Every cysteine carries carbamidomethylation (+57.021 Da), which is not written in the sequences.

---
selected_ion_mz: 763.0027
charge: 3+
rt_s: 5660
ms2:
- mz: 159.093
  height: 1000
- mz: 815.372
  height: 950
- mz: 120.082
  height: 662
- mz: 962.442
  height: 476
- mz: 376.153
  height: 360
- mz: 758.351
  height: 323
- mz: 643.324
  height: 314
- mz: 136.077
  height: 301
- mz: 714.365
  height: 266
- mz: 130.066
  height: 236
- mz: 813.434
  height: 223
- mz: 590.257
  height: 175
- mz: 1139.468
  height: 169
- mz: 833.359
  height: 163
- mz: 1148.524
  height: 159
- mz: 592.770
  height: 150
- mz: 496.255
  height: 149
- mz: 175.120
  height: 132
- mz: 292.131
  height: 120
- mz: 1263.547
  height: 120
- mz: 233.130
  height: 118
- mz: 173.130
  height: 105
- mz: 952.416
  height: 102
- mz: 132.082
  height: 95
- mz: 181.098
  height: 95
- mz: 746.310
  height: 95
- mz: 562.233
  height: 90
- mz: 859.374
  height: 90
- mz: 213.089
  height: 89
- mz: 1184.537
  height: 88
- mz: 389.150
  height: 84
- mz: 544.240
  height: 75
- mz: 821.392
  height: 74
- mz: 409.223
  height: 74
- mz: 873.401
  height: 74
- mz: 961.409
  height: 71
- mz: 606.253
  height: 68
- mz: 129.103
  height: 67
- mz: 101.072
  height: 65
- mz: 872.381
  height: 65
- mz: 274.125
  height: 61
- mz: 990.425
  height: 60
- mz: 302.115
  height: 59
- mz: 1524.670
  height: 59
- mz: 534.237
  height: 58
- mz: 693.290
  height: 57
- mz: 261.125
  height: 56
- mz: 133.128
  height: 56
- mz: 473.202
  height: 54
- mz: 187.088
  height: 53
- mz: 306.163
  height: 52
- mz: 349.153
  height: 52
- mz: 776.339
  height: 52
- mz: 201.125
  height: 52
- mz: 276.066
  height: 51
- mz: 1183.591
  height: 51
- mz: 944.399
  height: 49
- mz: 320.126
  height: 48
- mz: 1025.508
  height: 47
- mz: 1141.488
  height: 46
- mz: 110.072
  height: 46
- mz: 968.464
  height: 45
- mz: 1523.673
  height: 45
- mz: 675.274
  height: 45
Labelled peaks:
m/z 101.072: imm. Q
m/z 120.082: imm. F
m/z 136.077: imm. Y
m/z 159.093: imm. W
m/z 175.120: y1
m/z 233.130: int PY-CO
m/z 261.125: int PY
m/z 292.131: b2
m/z 302.115: int DW
m/z 320.126: int FGD
m/z 349.153: b3
m/z 376.153: int PYD
m/z 409.223: y3
m/z 496.255: y4
m/z 562.233: int PYDW
m/z 606.253: b6
m/z 643.324: y5
m/z 675.274: b7-H2O
m/z 693.290: b7
m/z 746.310: b8-H2O
m/z 758.351: y6
m/z 815.372: y7
m/z 961.409: y17-NH3²⁺
m/z 962.442: y8
m/z 1139.468: b11
m/z 1148.524: y9
m/z 1263.547: y10
m/z 1523.673: y12
m/z 1524.670: y12 isotope
Peptide call: YQGAADSAPYDWFGDFSSFR (prob. 0.99)
Elemental formula: C106H135N25O33
Theoretical neutral mass: 2285.9654 Da
Share of listed intensity explained: 66%
Backbone bonds with an ion: 14 of 19
Residues whose order the peaks leave open: Y1-Q2, A4-D6, P9-Y10, S18-F19

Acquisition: Sample: Homo sapiens. The sample: extract: whole proteome; method: triplex SILAC (light/medium/heavy), basic reversed-phase fractionation, Q Exactive; silac mix: light DMSO, medium lenalidomide 1 uM, heavy lenalidomide 10 uM; fraction: 17. The digestion used trypsin. Peptide fragmentation: HCD.